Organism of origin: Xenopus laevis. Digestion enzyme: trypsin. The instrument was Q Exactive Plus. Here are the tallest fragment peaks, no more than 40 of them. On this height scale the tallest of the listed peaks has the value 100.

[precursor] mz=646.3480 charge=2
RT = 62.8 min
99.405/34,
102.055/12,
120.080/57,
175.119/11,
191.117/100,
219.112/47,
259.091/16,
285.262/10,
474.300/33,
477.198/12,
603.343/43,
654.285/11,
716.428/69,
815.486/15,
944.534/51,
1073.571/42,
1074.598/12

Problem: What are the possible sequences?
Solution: AFEEVLELVSR, 99%

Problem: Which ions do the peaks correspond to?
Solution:
mz,ion
102.055,imm. E
120.080,imm. F
175.119,y(1)
191.117,a(2)
219.112,b(2)
259.091,int EE
474.300,y(4)
477.198,b(4)
603.343,y(5)
716.428,y(6)
815.486,y(7)
944.534,y(8)
1073.571,y(9)

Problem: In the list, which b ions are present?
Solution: b2 and b4.